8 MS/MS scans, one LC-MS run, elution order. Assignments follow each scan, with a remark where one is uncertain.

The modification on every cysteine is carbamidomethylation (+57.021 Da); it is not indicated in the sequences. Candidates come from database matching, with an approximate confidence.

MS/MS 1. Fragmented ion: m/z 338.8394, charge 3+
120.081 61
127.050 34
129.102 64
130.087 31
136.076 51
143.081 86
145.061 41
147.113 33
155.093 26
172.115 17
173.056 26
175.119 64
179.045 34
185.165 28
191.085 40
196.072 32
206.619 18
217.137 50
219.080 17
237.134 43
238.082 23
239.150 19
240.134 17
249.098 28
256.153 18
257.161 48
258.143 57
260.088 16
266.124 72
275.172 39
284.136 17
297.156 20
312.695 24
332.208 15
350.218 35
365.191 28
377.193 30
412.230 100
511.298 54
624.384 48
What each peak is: 129.102: y1-H2O | 130.087: y1-NH3 | 145.061: a2 | 147.113: y1 | 173.056: b2 | 206.619: y3^2 | 256.153: y4^2 | 257.161: y2-H2O | 258.143: y2-NH3 | 260.088: b3 | 275.172: y2 | 312.695: y5^2 | 350.218: int LVH | 365.191: int VHQ | 412.230: y3 | 511.298: y4 | 624.384: y5
Putative peptide: DGSMLVHQK
Confidence: high
Error: -0.0 ppm
Explained intensity: 45%
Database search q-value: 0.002
Neutral mass: 1013.496 Da
Order not shown by the fragments: D1-G2

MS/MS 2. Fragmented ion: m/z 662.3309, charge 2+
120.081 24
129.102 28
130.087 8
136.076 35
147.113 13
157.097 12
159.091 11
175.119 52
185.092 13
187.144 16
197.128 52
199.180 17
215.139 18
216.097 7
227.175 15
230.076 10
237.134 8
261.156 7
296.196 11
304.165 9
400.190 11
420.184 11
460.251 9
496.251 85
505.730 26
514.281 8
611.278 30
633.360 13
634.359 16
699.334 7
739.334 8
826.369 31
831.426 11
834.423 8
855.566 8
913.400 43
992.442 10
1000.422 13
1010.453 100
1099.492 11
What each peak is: 120.081: immonium F | 157.097: int PS-CO | 175.119: y1 | 185.092: int PS | 187.144: a2 | 197.128: b2-H2O | 215.139: b2 | 216.097: int SQ | 296.196: b3-H2O | 496.251: y4 | 505.730: y9^2 | 611.278: y5 | 739.334: y6 | 826.369: y7 | 913.400: y8 | 992.442: y9-H2O | 1010.453: y9
Putative peptide: LTVPSSQN[+0.9840]SSFR
Confidence: high
Error: +0.5 ppm
Explained intensity: 65%
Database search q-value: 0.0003
Neutral mass: 1322.647 Da
Order not shown by the fragments: L1-T2, S9-F11

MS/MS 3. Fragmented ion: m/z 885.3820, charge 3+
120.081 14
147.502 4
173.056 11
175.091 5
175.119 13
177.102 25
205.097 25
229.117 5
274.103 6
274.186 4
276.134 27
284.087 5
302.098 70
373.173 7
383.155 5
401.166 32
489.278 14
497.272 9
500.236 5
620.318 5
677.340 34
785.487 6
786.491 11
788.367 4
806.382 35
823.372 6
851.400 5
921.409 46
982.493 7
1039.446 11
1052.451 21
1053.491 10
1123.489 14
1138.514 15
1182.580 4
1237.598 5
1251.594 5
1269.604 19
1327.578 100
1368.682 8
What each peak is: 120.081: immonium F | 175.119: y1 | 921.409: y15^2 | 1251.594: y11-H2O | 1269.604: y11
Putative peptide: FAFTTEDYDM[+15.9949]FEVCFESKGTGR via the M+1 peak
Confidence: very low
Competing matches: GEAHREGLSYRTGQDTANCDTCR (very low)
The fragments do not clearly separate these candidates.
Neutral mass: 2653.124 Da (M+1 peak)

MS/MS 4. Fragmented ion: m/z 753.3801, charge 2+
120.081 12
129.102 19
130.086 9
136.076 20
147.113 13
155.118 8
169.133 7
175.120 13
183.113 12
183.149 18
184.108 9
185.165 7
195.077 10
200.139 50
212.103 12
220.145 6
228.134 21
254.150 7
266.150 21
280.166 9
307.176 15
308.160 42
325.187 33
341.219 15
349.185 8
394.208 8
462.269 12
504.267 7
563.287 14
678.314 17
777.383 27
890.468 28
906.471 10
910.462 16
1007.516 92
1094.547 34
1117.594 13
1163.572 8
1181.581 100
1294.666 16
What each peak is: 136.076: immonium Y | 175.120: y1 | 184.108: a2 | 195.077: b2-NH3 | 212.103: b2 | 254.150: int PGV | 307.176: b3-H2O | 308.160: b3-NH3 | 325.187: b3 | 349.185: y3 | 394.208: b4-H2O | 462.269: y4 | 504.267: y9^2 | 910.462: y8 | 1007.516: y9 | 1094.547: y10 | 1163.572: y11-H2O | 1181.581: y11 | 1294.666: y12
Putative peptide: NPISSPGVYELSSR
Confidence: high
Error: -4.3 ppm
Explained intensity: 58%
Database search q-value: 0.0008
Neutral mass: 1504.746 Da
Order not shown by the fragments: N1-P2, G7-E10

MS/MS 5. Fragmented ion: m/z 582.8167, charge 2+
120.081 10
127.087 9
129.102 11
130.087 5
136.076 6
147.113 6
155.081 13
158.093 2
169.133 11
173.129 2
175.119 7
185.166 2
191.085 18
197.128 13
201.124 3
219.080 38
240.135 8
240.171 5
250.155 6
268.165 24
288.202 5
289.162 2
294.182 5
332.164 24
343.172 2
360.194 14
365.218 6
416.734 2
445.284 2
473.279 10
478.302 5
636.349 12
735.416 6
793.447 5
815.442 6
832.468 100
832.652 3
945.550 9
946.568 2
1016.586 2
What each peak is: 155.081: b2-CH4SO | 158.093: y1-NH3 | 173.129: int IS-CO | 175.119: y1 | 191.085: a2 | 201.124: int IS | 219.080: b2 | 268.165: b3-CH4SO | 289.162: y2 | 332.164: b3 | 416.734: y7^2 | 473.279: y8^2 | 815.442: y7-NH3 | 832.468: y7 | 945.550: y8 | 1016.586: y9
Putative peptide: M[+15.9949]ALKQISSNR via the M+1 peak
Confidence: high
Explained intensity: 62%
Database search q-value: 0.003
Neutral mass: 1163.619 Da (M+1 peak)
Order not shown by the fragments: K4-S8

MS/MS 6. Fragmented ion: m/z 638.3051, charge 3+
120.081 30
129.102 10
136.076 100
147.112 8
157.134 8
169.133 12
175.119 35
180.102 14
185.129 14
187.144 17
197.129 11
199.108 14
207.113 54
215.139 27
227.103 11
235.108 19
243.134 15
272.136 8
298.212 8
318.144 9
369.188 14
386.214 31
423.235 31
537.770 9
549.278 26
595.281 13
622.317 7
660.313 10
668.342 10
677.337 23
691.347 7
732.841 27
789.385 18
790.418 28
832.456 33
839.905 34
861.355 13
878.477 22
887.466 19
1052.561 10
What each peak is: 136.076: immonium Y | 175.119: y1 | 187.144: int TL-CO | 197.129: int TL-H2O | 207.113: a2 | 215.139: int TL | 235.108: b2 | 272.136: y2-NH3 | 318.144: b3-H2O | 369.188: y3-NH3 | 386.214: y3 | 549.278: y4 | 595.281: y9^2 | 660.313: y5-NH3 | 677.337: y5 | 732.841: y12^2 | 789.385: y13^2 | 790.418: y6 | 839.905: y14^2 | 861.355: b8 | 1052.561: y8
Putative peptide: AYTLSSTDYVLQYPNR with a sodium ion in place of a proton (+21.982 Da) (unlocalised)
Confidence: fairly high
Neutral mass: 1911.893 Da

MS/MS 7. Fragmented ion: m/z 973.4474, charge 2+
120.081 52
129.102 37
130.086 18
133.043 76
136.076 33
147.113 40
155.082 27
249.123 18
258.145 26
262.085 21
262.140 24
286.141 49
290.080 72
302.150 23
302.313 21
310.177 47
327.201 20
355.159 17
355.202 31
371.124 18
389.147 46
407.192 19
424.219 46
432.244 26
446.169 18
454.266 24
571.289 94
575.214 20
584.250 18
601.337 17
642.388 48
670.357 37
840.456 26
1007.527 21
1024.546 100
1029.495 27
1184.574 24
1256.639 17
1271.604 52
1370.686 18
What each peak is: 120.081: immonium F | 129.102: y1-H2O | 130.086: y1-NH3 | 133.043: immonium C(cam) | 136.076: immonium Y | 147.113: y1 | 258.145: a3 | 262.085: int CE-CO | 286.141: b3 | 290.080: int CE | 310.177: y2 | 389.147: int CEV | 407.192: y3-NH3 | 424.219: y3 | 446.169: b4 | 454.266: int PSGLV | 571.289: y4 | 575.214: b5 | 601.337: int PSGLVF | 670.357: y5 | 840.456: y7 | 1007.527: y9-NH3 | 1024.546: y9 | 1184.574: y10 | 1271.604: y11 | 1370.686: y12
Putative peptide: DGLCEVSCPSGLVFNYK via the M+1 peak
Confidence: high
Explained intensity: 76%
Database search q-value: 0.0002
Neutral mass: 1944.880 Da (M+1 peak)
Order not shown by the fragments: D1-L3, P9-S10, G11-L12

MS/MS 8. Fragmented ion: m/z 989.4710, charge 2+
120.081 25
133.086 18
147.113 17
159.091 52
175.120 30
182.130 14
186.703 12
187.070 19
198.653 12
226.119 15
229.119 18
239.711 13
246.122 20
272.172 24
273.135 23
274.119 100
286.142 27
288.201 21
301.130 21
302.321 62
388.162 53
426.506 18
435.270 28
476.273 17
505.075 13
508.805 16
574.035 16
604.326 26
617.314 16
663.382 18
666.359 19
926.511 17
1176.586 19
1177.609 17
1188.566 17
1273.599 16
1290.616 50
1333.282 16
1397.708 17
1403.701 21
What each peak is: 147.113: y1 | 159.091: immonium W | 187.070: int GE | 246.122: a2 | 273.135: int WN-CO | 274.119: b2 | 301.130: int WN | 388.162: b3 | 476.273: y4 | 604.326: y5 | 1273.599: y12-NH3 | 1290.616: y12 | 1403.701: y13
Putative peptide: SWNWLNGEDSAIQETVK via the M+1 peak
Confidence: high
Explained intensity: 45%
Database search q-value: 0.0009
Neutral mass: 1976.927 Da (M+1 peak)
Order not shown by the fragments: S1-W2, N6-I12, E14-V16

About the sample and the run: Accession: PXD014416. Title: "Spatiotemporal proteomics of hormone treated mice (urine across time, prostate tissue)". Sample source (organism): Mus musculus. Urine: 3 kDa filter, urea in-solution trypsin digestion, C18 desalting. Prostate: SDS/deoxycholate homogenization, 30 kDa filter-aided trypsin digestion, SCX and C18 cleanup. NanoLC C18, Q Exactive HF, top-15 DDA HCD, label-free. The protease here was trypsin. For these spectra the fragmentation method was HCD.